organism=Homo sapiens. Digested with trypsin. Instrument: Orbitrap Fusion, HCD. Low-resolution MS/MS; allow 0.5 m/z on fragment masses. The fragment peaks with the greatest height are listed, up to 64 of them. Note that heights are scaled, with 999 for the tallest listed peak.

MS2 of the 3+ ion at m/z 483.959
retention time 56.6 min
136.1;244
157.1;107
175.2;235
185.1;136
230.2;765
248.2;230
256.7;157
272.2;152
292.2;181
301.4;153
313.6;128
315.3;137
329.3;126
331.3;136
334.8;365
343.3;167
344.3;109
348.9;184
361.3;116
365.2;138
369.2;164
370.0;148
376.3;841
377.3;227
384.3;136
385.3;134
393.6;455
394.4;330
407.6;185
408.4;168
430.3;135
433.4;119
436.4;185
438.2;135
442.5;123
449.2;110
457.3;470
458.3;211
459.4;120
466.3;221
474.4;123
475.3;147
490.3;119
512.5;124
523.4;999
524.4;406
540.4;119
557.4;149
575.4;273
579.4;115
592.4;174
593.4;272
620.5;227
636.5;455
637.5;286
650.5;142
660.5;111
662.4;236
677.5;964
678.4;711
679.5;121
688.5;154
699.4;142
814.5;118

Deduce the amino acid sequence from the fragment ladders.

With a charge of 3+, the precursor at m/z 483.959 amounts to 1448.855 Da as a neutral molecule.

y ladder (C-terminus first), start = water + proton (19.018):
y1 376.3: +357.3 = K(+229.16)
y2 523.4: +147.1 = F
y3 636.5: +113.1 = L/I
Going from the last y ion to the whole peptide (MH+): 813.4 = a gap (residues unknown)

Series: b; read from: N-terminus; start: a proton (1.007):
b1 343.3: +342.3 = L/I with the terminal +229.16
b2 457.3: +114.0 = N
b3 620.5: +163.2 = Y
b4 677.5: +57.0 = G
b5 814.5: +137.0 = H
End of the b ladder to MH+ - H2O: 617.4 = a gap (residues unknown)

Match: (+229.16)-INYGHLFK(+229.16), calculated mass 1448.855 Da. The mass differences alone cannot distinguish L from I.

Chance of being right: 99%
Interpreted peaks: 523.4 y2 | 677.5 b4 | 376.3 y1 | 457.3 b2 | 636.5 y3 | 524.4 y2 iso1 | 136.1 Imm-Y | 377.3 y1 iso1 | 620.5 b3 | 343.3 b1 | 315.3 a1 | 814.5 b5